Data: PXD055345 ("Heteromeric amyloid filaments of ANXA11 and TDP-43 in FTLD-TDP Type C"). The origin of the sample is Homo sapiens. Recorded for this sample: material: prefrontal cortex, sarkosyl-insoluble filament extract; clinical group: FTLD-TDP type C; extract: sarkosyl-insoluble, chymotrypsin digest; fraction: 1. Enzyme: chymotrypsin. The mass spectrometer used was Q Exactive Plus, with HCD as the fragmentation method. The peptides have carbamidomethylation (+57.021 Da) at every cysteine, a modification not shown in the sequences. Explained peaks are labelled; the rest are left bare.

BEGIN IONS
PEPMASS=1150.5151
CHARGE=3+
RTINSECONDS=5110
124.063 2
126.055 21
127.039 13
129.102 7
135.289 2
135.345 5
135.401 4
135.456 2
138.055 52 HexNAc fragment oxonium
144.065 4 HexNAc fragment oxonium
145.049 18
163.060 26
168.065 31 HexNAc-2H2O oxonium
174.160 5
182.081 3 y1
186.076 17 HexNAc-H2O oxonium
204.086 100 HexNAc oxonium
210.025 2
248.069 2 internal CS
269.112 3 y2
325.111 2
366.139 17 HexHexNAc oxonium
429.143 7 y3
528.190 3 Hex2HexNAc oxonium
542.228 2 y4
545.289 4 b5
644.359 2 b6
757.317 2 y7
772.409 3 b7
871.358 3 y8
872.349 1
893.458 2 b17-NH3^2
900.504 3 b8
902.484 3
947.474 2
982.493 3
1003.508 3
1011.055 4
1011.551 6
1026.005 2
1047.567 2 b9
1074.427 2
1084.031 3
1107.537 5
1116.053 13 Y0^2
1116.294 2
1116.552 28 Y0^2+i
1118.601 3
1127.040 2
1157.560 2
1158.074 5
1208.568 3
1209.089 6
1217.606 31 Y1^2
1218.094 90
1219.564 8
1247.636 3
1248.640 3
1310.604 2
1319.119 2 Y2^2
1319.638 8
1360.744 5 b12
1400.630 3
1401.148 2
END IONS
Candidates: {"KTLSDVQKFAEIN[+1216.4229]GSALCSY at M+2": "90%"}
PTMs: an N-glycan of composition HexNAc2Hex5 on N13
Share of listed intensity explained: 55%
Taxon: Homo sapiens
Residues the ladder does not order: K1-D5, A10-I12, G14-A16